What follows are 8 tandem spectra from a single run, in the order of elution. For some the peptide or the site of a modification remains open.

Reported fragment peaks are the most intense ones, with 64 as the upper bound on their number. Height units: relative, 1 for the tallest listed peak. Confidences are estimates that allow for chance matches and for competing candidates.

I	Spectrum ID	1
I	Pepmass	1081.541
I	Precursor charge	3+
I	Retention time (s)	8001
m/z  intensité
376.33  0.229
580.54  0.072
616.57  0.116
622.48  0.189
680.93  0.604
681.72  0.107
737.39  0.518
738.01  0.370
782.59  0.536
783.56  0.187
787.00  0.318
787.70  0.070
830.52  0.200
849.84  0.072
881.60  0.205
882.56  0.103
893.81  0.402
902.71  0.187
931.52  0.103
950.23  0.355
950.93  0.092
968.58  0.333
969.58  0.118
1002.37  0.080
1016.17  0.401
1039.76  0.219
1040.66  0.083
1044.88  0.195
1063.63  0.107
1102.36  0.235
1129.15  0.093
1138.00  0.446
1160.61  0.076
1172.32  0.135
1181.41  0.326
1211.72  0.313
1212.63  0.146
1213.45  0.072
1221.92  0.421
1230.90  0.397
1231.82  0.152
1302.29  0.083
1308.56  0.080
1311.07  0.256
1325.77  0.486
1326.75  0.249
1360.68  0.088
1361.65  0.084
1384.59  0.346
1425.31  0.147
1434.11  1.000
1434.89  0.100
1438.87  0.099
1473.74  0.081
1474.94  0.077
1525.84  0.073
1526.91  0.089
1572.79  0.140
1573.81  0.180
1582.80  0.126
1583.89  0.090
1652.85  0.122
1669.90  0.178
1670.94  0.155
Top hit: [+229.1629]-SHTSSNSTEAELVSGSLN[+0.9840]GDASVC[+57.0215]FVK[+229.1629]
Estimated confidence: 70%
Alternatives: [+229.1629]-SHTSSNSTEAELVSGSLNGDASVC[+57.0215]FVK[+229.1629] as its M+1 isotope (20%)
Measured neutral mass: 3241.601 Da
What each peak is, taking the likeliest candidate:
* 376.33 = y1
* 616.57 = b10(2+)
* 622.48 = y3
* 680.93 = b11(2+)
* 737.39 = b12(2+)
* 782.59 = y4
* 783.56 = y4 13C
* 787.00 = b13(2+)
* 830.52 = b14(2+)
* 849.84 = b15-18(2+)
* 881.60 = y5
* 882.56 = y5 13C
* 902.71 = b16(2+)
* 950.23 = b17-18(2+)
* 968.58 = y6
* 969.58 = y6 13C
* 1039.76 = y7
* 1040.66 = y7 13C
* 1044.88 = b19(2+)
* 1129.15 = b21-18(2+)
* 1138.00 = b21(2+)
* 1160.61 = b9
* 1181.41 = b22(2+)
* 1211.72 = y9
* 1212.63 = y9 13C
* 1230.90 = b23(2+)
* 1302.29 = b24-18(2+)
* 1311.07 = b24(2+)
* 1326.75 = y10
* 1360.68 = b11
* 1361.65 = b11 13C
* 1384.59 = b25(2+)
* 1425.31 = b26-18(2+)
* 1434.11 = b26(2+)
* 1473.74 = b12
* 1474.94 = b12 13C
* 1526.91 = y12
* 1572.79 = b13
* 1652.85 = y14-18

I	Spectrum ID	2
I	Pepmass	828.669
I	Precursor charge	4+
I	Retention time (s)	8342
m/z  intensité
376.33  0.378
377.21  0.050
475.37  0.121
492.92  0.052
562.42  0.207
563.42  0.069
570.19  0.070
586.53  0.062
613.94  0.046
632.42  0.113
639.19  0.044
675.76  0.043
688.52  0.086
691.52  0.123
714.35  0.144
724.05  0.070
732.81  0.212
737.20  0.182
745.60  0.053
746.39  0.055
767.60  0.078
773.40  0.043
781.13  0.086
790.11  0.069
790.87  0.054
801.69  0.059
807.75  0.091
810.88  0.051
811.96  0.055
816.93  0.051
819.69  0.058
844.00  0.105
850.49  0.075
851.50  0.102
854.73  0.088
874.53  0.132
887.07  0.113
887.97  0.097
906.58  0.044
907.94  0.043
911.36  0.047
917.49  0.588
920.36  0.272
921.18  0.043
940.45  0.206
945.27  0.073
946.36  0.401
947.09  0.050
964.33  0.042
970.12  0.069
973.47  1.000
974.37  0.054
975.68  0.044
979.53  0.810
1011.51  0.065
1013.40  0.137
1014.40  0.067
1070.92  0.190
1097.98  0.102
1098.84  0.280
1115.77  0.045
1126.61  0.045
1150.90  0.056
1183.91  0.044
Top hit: [+229.1629]-LK[+229.1629]PHQVDGVQFMWDC[+57.0215]C[+57.0215]C[+57.0215]ESVK[+229.1629] as its M+1 isotope
Estimated confidence: 98%
Monoisotopic mass: 3309.6376 Da | Measured neutral mass: 3310.647 Da (M+1 peak)
What each peak is:
* 376.33 = y1
* 377.21 = y1 13C
* 475.37 = y2
* 562.42 = y3
* 563.42 = y3 13C
* 691.52 = y4
* 714.35 = b14(3+)
* 781.13 = b10(2+)
* 851.50 = y5
* 854.73 = b11(2+)
* 917.49 = b18(3+)
* 920.36 = b12(2+)
* 946.36 = b19(3+)
* 979.53 = b20(3+)
* 1011.51 = y6
* 1013.40 = b13(2+)
* 1070.92 = b14(2+)

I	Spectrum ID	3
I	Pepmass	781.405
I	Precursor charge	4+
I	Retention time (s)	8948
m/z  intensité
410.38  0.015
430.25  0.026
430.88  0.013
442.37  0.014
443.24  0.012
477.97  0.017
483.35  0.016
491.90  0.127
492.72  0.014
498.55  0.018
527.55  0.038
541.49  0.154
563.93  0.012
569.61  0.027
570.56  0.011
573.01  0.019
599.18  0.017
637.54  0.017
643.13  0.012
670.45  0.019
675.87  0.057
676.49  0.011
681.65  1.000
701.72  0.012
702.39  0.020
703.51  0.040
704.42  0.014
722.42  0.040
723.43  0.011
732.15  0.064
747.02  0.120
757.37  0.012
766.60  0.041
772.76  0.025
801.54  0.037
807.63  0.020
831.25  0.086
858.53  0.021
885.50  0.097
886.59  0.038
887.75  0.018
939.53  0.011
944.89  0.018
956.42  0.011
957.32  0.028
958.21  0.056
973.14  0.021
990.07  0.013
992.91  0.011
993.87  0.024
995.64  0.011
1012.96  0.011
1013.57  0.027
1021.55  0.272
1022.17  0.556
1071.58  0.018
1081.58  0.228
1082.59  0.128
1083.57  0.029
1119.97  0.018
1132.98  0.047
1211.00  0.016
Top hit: NNASHVVYPVPGNLEEEEWVRPVMK[+229.1629]
Estimated confidence: 99%
Monoisotopic mass: 3121.5858 Da | Measured neutral mass: 3121.591 Da
What each peak is:
* 430.25 = y5(2+)
* 491.90 = b9(2+)
* 541.49 = b10(2+)
* 681.65 = y15(3+)
* 703.51 = y4
* 722.42 = b7
* 723.43 = b7 13C
* 732.15 = b14(2+)
* 747.02 = y17(3+)
* 766.60 = y10(2+)
* 831.25 = y11(2+)
* 885.50 = b8
* 886.59 = b8 13C
* 973.14 = y14(2+)
* 1021.55 = y15(2+)
* 1081.58 = b10
* 1082.59 = b10 13C

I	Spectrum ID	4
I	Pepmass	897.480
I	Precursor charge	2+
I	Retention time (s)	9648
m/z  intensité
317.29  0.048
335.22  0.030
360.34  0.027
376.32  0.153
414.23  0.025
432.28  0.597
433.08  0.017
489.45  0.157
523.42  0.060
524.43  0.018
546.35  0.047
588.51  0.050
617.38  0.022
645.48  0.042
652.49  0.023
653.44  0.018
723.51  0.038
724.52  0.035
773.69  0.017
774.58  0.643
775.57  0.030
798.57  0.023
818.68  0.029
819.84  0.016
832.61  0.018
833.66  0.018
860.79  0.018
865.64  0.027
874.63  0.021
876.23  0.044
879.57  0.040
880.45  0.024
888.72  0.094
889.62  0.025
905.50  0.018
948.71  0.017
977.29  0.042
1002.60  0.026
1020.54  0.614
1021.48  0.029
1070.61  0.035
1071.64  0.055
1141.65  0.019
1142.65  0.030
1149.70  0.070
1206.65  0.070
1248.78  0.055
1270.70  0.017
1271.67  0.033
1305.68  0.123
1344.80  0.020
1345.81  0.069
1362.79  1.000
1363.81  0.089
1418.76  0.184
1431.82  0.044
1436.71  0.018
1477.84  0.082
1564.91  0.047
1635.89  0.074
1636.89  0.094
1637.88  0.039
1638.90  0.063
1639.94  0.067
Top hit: [+229.1629]-SN[+0.9840]NVEMDWVLK[+229.1629]
Estimated confidence: 60%
Alternatives: [+229.1629]-SNN[+0.9840]VEMDWVLK[+229.1629] (40%)
Measured neutral mass: 1792.945 Da
What each peak is, taking the likeliest candidate:
* 317.29 = b1
* 376.32 = y1
* 414.23 = b2-18
* 432.28 = b2
* 433.08 = b2 13C
* 489.45 = y2
* 546.35 = b3
* 588.51 = y3
* 617.38 = a4
* 645.48 = b4
* 774.58 = y4
* 775.57 = y4 13C
* 888.72 = prec-18(2+)
* 905.50 = b6
* 1020.54 = b7 or y6
* 1149.70 = y7
* 1206.65 = b8
* 1248.78 = y8
* 1305.68 = b9
* 1344.80 = y9-18
* 1345.81 = y9-17
* 1362.79 = y9
* 1363.81 = y9 13C
* 1418.76 = b10
* 1477.84 = y10

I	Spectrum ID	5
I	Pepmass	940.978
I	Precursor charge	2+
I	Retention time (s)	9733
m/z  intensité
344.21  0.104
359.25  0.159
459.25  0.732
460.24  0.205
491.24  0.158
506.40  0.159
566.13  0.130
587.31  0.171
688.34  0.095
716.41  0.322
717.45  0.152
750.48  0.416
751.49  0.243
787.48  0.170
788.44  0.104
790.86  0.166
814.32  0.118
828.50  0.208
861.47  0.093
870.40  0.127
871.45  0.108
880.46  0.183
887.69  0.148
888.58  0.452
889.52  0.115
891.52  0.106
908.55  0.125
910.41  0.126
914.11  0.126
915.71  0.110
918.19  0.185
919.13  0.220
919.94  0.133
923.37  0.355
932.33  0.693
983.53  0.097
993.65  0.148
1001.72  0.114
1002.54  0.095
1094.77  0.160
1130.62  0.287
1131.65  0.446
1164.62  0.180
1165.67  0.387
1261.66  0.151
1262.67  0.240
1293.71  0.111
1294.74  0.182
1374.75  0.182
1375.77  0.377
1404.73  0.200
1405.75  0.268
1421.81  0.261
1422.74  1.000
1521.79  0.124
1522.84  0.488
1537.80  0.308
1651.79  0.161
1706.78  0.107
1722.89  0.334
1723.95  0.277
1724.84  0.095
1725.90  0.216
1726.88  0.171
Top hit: [+229.1629]-NDQEATLEMLFPSR as its M+1 isotope
Estimated confidence: 99%
Monoisotopic mass: 1878.9349 Da | Measured neutral mass: 1879.941 Da (M+1 peak)
What each peak is:
* 344.21 = b1
* 359.25 = y3
* 459.25 = b2
* 460.24 = b2 13C
* 506.40 = y4
* 587.31 = b3
* 688.34 = a4
* 716.41 = b4
* 717.45 = b4 13C
* 750.48 = y6
* 751.49 = y6 13C
* 787.48 = b5
* 788.44 = b5 13C
* 861.47 = y7-18
* 870.40 = b6-18
* 888.58 = b6
* 889.52 = b6 13C
* 983.53 = b7-18
* 1001.72 = b7
* 1130.62 = b8
* 1164.62 = y10
* 1261.66 = b9
* 1293.71 = y11
* 1374.75 = b10
* 1404.73 = y12-17
* 1421.81 = y12
* 1521.79 = b11

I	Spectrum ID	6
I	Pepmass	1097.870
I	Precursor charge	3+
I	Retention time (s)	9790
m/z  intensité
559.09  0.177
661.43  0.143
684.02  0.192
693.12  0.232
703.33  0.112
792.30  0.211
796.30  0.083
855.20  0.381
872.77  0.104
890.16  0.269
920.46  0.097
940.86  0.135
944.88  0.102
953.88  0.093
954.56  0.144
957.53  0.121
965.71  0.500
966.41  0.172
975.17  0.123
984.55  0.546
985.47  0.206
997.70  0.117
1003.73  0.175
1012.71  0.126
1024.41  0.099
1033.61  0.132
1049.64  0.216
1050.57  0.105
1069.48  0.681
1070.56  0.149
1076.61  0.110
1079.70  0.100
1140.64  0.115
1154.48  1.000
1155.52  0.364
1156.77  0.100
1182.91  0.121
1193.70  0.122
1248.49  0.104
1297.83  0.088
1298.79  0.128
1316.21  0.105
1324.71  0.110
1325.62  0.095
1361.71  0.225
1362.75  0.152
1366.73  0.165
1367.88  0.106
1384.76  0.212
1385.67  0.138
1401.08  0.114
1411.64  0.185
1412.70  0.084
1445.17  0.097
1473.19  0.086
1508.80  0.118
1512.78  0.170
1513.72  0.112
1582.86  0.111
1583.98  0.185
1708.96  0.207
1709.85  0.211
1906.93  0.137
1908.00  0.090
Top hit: [+229.1629]-MHYPGAFTYSPTPVTSGIGIGMSAM[+15.9949]GSATR as its M+1 isotope
Estimated confidence: 90%
Alternatives: [+229.1629]-MHYPGAFTYSPTPVTSGIGIGM[+15.9949]SAMGSATR as its M+1 isotope (5%)
Monoisotopic mass: 3289.5773 Da | Measured neutral mass: 3290.588 Da (M+1 peak)
What each peak is, taking the likeliest candidate:
* 661.43 = b3
* 693.12 = b10(2+)
* 792.30 = b12(2+)
* 796.30 = y8
* 855.20 = y18(2+)
* 890.16 = b14(2+)
* 940.86 = b15(2+)
* 966.41 = y10-18
* 975.17 = b16-18(2+)
* 984.55 = y10
* 985.47 = y10 13C
* 997.70 = y21(2+)
* 1003.73 = b17-18(2+)
* 1012.71 = b17(2+)
* 1033.61 = b7
* 1069.48 = b18(2+)
* 1154.48 = y12 or b20(2+)
* 1182.91 = b21(2+)
* 1248.49 = b22(2+)
* 1297.83 = b9
* 1324.71 = y14
* 1325.62 = y14 13C
* 1366.73 = b10-18
* 1367.88 = b10-18 13C
* 1384.76 = b10
* 1385.67 = b10 13C
* 1401.08 = b25(2+)
* 1411.64 = y15
* 1412.70 = y15 13C
* 1473.19 = b27(2+)
* 1512.78 = y16
* 1513.72 = y16 13C
* 1582.86 = b12
* 1708.96 = y18
* 1709.85 = y18 13C
* 1906.93 = y20
* 1908.00 = y20 13C

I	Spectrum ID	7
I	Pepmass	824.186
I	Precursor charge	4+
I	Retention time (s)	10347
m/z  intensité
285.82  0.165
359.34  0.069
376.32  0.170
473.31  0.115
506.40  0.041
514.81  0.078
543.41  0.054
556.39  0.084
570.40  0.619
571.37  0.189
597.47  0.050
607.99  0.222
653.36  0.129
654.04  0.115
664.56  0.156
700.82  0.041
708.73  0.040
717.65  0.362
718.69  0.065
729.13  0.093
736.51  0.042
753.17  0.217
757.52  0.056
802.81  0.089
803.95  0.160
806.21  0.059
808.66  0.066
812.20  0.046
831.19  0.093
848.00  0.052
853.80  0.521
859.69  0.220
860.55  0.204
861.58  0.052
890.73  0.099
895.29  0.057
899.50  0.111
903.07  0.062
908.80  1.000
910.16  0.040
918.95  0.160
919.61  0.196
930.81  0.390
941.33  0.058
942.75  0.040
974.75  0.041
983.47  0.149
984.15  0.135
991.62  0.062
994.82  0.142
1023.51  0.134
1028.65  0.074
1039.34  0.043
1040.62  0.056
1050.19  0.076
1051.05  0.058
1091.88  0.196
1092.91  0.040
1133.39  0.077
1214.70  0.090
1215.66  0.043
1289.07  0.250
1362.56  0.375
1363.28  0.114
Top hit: [+229.1629]-LM[+15.9949]QQNPAGELEGFQAQGHPPSLFPPK[+229.1629] as its M+1 isotope
Estimated confidence: 50%
Alternatives: [+229.1629]-LM[+15.9949]QQNPAGELEGFQ[+0.9840]AQGHPPSLFPPK[+229.1629] (35%); [+229.1629]-LM[+15.9949]QQNPAGELEGFQAQ[+0.9840]GHPPSLFPPK[+229.1629] (10%)
Measured neutral mass: 3292.715 Da (M+1 peak)
What each peak is, taking the likeliest candidate:
* 285.82 = y3(2+)
* 376.32 = y1
* 473.31 = y2
* 556.39 = y8(2+)
* 570.40 = y3
* 571.37 = y3 13C
* 607.99 = b9(2+)
* 653.36 = y10(2+)
* 664.56 = b10(2+)
* 717.65 = y4 or y11(2+)
* 753.17 = y12(2+)
* 831.19 = b13(2+)
* 890.73 = y14(2+)
* 899.50 = y6-18
* 910.16 = y15-18(2+)
* 918.95 = y15(2+)
* 930.81 = b15(2+)
* 974.75 = y16-18(2+)
* 983.47 = y16(2+)
* 994.82 = b16(2+)
* 1028.65 = b7
* 1091.88 = b18(2+)
* 1133.39 = y19(2+)
* 1214.70 = b9
* 1215.66 = b9 13C
* 1289.07 = b22(2+)
* 1362.56 = b23(2+)

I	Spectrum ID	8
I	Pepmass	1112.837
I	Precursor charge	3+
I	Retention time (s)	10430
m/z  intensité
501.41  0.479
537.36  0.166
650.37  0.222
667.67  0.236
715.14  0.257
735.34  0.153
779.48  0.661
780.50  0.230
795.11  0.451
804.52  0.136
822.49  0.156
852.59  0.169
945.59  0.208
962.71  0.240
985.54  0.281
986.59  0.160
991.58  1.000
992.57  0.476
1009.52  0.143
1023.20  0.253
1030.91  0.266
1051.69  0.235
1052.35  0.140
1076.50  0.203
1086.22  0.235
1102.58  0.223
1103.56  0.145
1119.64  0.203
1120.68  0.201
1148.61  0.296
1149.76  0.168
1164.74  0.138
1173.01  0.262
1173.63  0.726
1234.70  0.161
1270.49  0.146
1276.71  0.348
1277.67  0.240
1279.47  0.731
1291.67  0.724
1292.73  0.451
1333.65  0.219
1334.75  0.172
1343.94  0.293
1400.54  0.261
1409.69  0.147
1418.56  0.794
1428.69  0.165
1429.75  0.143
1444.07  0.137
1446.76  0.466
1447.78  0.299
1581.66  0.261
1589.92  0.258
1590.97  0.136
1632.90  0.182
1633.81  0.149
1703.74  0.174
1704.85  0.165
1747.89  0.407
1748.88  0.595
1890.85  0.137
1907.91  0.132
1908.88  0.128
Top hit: [+229.1629]-GVDYASYYQGLWDC[+57.0215]HGDQPDELSFQR as its M+1 isotope
Estimated confidence: 70%
Alternatives: [+229.1629]-GVDYASYYQGLWDC[+57.0215]HGDQ[+0.9840]PDELSFQR (20%); [+229.1629]-GVDYASYYQ[+0.9840]GLWDC[+57.0215]HGDQPDELSFQR (10%)
Measured neutral mass: 3335.489 Da (M+1 peak)
What each peak is, taking the likeliest candidate:
* 501.41 = b3
* 537.36 = y4
* 650.37 = y5
* 715.14 = y12(2+)
* 735.34 = b5
* 779.48 = y6
* 780.50 = y6 13C
* 795.11 = y13(2+)
* 804.52 = b6-18
* 822.49 = b6
* 852.59 = y14(2+)
* 945.59 = y15(2+) or b14-18(2+)
* 985.54 = b7
* 986.59 = b7 13C
* 991.58 = y8
* 992.57 = y8 13C
* 1023.20 = b15(2+)
* 1030.91 = y17(2+)
* 1051.69 = b16(2+)
* 1102.58 = y9-17
* 1103.56 = y9-17 13C
* 1119.64 = y9
* 1148.61 = b8
* 1149.76 = b8 13C
* 1173.01 = b18(2+)
* 1234.70 = y10
* 1276.71 = b9
* 1277.67 = b9 13C
* 1279.47 = b20(2+)
* 1291.67 = y11
* 1292.73 = y11 13C
* 1333.65 = b10
* 1334.75 = b10 13C
* 1343.94 = b21(2+)
* 1400.54 = b22(2+)
* 1418.56 = y23(2+)
* 1428.69 = y12
* 1444.07 = b23(2+)
* 1446.76 = b11
* 1447.78 = b11 13C
* 1581.66 = b25(2+)
* 1632.90 = b12
* 1633.81 = b12 13C
* 1703.74 = y14
* 1704.85 = y14 13C
* 1747.89 = b13
* 1890.85 = b14-17
* 1907.91 = b14
* 1908.88 = b14 13C

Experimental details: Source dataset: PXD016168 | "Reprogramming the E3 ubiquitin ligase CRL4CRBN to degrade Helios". The sample under study is from Homo sapiens. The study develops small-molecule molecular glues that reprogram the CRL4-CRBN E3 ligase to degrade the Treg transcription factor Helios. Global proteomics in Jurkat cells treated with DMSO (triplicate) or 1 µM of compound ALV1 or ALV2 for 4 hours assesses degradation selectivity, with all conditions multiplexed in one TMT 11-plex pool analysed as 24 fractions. Experimental condition: run type: fraction series; strain: Jurkat; material: cells; health: T-cell acute lymphoblastic leukemia cell line; time: 4 hours; tmt channels: vehicle (DMSO) x3, ALV1 1 µM, ALV2 1 µM; fraction: 14. Digestion enzyme: trypsin. How were the spectra acquired? On Orbitrap Fusion Lumos, using CID. MS2 resolution: low (0.5 m/z tolerance).